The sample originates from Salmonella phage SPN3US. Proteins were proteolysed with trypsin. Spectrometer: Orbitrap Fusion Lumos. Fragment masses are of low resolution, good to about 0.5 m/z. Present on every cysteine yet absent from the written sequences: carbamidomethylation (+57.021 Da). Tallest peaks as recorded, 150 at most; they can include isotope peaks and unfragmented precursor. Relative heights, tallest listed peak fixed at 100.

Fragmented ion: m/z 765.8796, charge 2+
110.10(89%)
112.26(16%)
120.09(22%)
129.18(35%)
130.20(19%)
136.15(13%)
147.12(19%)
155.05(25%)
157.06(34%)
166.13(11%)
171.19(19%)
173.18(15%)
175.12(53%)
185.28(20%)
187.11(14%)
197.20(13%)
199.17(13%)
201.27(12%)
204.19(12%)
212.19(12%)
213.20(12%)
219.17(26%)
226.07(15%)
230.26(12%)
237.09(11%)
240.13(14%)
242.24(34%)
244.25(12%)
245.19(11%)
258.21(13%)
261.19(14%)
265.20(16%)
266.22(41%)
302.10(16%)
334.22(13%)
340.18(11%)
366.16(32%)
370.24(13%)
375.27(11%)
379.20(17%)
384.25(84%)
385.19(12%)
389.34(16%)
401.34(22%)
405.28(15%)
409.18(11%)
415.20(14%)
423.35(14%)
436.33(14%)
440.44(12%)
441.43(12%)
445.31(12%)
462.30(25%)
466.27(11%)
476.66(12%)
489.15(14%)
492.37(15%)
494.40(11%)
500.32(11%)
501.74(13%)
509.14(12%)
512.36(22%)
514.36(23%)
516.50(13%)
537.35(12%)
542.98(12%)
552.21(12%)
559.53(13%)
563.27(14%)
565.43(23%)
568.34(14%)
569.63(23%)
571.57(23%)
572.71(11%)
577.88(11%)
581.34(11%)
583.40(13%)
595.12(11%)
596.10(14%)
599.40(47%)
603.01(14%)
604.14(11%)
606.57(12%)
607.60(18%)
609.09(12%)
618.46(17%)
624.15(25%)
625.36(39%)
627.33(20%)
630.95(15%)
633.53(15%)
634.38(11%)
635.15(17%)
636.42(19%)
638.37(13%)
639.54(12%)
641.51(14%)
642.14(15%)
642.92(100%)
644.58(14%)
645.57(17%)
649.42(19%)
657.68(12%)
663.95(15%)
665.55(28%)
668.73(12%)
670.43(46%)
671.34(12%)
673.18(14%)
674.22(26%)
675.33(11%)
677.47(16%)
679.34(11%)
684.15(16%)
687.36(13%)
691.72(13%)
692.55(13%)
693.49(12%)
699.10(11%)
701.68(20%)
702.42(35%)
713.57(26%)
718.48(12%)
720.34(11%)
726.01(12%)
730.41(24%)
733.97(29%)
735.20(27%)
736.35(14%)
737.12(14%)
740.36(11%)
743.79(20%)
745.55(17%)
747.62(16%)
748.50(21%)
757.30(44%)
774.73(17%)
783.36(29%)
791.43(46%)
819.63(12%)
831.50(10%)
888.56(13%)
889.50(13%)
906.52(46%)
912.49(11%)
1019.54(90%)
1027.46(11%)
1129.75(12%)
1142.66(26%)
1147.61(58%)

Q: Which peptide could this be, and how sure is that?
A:
1. FVHQLDNNASVMR (confident, 99%)

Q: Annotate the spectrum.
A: [(175.12, "y1"), (405.28, "y3"), (492.37, "y4"), (563.27, "y5"), (677.47, "y6"), (791.43, "y7"), (906.52, "y8"), (1019.54, "y9"), (1147.61, "y10"), (642.92, "y11^2"), (384.25, "b3"), (512.36, "b4"), (625.36, "b5"), (740.36, "b6"), (157.06, "y1-H2O"), (366.16, "b3-H2O"), (219.17, "a2"), (757.30, "p-H2O^2"), (110.10, "immonium H"), (385.19, "b3 iso1")]

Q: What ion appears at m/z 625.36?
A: That peak, m/z 625.36, is b5: the first 5 residues (FVHQL), charge 1+.

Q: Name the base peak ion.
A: At m/z 642.92: y11^2, corresponding to the last 11 residues (HQLDNNASVMR), charge 2+.

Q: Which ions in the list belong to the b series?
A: b3, b4, b5 and b6.